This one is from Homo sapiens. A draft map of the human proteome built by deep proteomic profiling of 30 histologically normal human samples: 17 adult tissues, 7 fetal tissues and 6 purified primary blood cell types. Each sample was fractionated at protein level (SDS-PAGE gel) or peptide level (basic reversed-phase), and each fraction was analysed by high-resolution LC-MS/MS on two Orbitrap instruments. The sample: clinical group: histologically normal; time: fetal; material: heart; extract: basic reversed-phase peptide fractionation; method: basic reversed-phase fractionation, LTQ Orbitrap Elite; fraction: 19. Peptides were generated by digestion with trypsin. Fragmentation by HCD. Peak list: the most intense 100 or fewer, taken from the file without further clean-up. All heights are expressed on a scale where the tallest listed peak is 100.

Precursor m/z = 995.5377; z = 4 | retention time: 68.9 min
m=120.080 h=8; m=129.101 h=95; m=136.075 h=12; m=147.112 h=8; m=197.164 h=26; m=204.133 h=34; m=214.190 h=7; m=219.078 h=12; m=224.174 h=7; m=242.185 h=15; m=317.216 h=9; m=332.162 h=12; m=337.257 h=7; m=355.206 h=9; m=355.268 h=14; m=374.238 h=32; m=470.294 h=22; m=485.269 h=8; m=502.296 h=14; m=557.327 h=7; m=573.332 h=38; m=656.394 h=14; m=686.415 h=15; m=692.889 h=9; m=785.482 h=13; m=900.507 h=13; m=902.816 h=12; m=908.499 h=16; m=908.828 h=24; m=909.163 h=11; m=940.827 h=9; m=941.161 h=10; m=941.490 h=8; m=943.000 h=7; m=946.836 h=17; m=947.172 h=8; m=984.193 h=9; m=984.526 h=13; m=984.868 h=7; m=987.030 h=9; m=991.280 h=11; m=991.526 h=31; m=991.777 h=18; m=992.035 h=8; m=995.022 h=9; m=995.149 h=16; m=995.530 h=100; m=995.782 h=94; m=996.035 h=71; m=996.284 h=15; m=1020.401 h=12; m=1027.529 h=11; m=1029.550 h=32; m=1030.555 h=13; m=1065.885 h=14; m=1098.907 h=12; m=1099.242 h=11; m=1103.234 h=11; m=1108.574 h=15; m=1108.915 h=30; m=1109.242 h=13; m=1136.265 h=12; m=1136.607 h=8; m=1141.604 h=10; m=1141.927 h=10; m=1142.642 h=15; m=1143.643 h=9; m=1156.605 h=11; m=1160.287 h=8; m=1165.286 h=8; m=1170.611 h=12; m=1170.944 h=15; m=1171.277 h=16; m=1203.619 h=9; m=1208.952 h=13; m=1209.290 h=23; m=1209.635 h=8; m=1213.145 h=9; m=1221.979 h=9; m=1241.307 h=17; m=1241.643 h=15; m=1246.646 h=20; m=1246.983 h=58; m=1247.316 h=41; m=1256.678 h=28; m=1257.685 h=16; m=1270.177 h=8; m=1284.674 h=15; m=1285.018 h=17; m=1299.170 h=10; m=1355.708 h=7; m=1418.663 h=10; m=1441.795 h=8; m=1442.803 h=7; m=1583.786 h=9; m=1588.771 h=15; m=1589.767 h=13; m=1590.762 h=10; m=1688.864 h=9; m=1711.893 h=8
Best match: KILDSVGIEADDDRLNKVISELNGKNIEDVIAQGIGK
Confidence: 99%
Modified residues: none; Chemical formula: C171H292N48O60; Precursor error: -1.4 ppm; Intensity explained: 70%; Protein's organism: Homo sapiens; Order not shown by the fragments: K1-I2, G7-D11, D12-V18, I19-N23
Peak annotations: 147.112 y1, 204.133 y2, 317.216 y3, 374.238 y4, 502.296 y5, 573.332 y6, 686.415 y7, 785.482 y8, 900.507 y9, 1029.550 y10, 1142.642 y11, 1256.678 y12, 692.889 y13²⁺, 1441.795 y14, 946.836 y26³⁺, 1108.574 y31³⁺, 1711.893 y32²⁺, 1170.611 y33³⁺, 1208.952 y34³⁺, 1246.646 y35³⁺, 242.185 b2, 355.268 b3, 470.294 b4, 557.327 b5, 656.394 b6, 1141.604 b11, 991.526 b18²⁺, 984.193 b27³⁺, 1136.265 b31³⁺, 129.101 y1-H2O, 485.269 y5-NH3, 224.174 b2-H2O, 337.257 b3-H2O, 214.190 a2, 991.280 parent-NH3⁴⁺, 995.530 parent⁴⁺, 947.172 y26³⁺ isotope, 984.526 b27³⁺ isotope, 984.868 b27³⁺ 2nd isotope, 992.035 b18²⁺ isotope, 995.782 parent⁴⁺ isotope, 996.035 parent⁴⁺ 2nd isotope, 996.284 parent⁴⁺ 3rd isotope, 1030.555 y10 isotope, 1108.915 y31³⁺ isotope, 1109.242 y31³⁺ 2nd isotope, 1136.607 b31³⁺ isotope, 1143.643 y11 isotope, 1170.944 y33³⁺ isotope, 1171.277 y33³⁺ 2nd isotope, 1209.290 y34³⁺ isotope, 1209.635 y34³⁺ 2nd isotope, 1246.983 y35³⁺ isotope, 1247.316 y35³⁺ 2nd isotope, 1257.685 y12 isotope, 1442.803 y14 isotope